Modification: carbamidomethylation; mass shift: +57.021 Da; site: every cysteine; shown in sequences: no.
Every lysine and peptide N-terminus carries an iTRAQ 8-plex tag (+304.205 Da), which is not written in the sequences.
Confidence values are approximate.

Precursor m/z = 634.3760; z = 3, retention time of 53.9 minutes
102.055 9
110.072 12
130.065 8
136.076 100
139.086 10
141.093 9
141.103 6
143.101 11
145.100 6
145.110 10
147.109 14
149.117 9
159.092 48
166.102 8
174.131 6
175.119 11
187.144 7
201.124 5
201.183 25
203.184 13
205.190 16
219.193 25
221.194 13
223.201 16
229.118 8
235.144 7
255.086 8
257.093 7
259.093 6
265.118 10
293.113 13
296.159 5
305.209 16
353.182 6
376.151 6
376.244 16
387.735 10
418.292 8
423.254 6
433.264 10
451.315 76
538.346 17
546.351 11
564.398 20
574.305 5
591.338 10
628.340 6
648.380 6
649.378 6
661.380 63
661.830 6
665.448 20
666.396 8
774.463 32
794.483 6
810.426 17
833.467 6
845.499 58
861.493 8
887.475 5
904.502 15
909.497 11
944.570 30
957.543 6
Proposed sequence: AGIDLAVYETLK [99%]
Chemical formula: C73[13C]14H145N19[15N]2O25
Precursor error: -3.6 ppm
Backbone bonds with an ion: 11 of 11
Neutral mass: 1900.106 Da
Peptide ends: one end was not made by the enzyme
Residues whose order the peaks leave open: none
Fragment matches: 102.055 (E immonium), 136.076 (Y immonium), 201.124 (internal ID-CO), 229.118 (internal ID), 265.118 (internal YE-CO), 293.113 (internal YE), 305.209 (tag ion), 376.244 (b1), 433.264 (b2), 451.315 (y1), 546.351 (b3), 564.398 (y2), 661.380 (b4), 665.448 (y3), 774.463 (b5), 794.483 (y4), 845.499 (b6), 944.570 (b7), 957.543 (y5)

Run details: The digest was prepared with trypsin. MS instrument: Q Exactive.